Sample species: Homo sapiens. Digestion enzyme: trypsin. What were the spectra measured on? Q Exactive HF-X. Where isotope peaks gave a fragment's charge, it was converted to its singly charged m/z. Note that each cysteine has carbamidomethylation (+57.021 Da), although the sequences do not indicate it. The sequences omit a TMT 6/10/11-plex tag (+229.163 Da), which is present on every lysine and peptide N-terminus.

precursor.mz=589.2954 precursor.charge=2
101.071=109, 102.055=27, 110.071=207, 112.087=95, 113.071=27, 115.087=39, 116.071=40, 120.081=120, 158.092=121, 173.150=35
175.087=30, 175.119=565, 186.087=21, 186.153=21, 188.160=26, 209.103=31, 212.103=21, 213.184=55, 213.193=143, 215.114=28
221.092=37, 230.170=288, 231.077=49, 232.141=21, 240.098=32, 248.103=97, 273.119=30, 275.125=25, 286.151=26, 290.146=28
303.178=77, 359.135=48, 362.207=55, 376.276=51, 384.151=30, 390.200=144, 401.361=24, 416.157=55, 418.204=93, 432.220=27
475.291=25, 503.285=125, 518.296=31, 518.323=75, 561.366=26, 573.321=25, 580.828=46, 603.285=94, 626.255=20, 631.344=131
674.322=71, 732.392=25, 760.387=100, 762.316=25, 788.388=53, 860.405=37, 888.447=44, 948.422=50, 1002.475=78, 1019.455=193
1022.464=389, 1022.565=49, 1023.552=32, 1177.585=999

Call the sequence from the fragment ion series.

The precursor is at m/z 589.2954, its charge is 2+, and its neutral mass is 1176.576 Da.

With water plus a proton (19.018) as the starting point, the y ladder from the C-terminus reads:
y1 175.119: +156.101 = R
y2 290.146: +115.027 = D
y3 418.204: +128.058 = Q
y ion 788.388: +370.184 = residues left unassigned
Spacing between the final y ion and MH+: 389.20 = C(+57.02) with the terminal +229.16

b ions in order from the N-terminus, measured from a proton (1.007):
b1 390.200: +389.193 = C(+57.02) with the terminal +229.16
b2 503.285: +113.085 = L/I
b3 631.344: +128.059 = Q
b4 760.387: +129.043 = E
b5 888.447: +128.060 = Q
MH+ - H2O - last b ion: 271.13 = possibly D + R (order not shown)

The matched sequence, CIQEQDR, has a theoretical mass of 1176.576 Da. Note that the steps do not separate L from I.

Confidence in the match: secure, 98%
Annotation: prec = 1177.585, y1 = 175.119, tag ion = 230.170, b1 = 390.200, b3 = 631.344, b2 = 503.285, y1-17 = 158.092, imm(Q) = 101.071, b4 = 760.387, imm(R-17) = 112.087, y3 = 418.204, a1 = 362.207, y6 = 788.388, b5 = 888.447, y2-17 = 273.119, y2 = 290.146, imm(E) = 102.055, a4 = 732.392, a2 = 475.291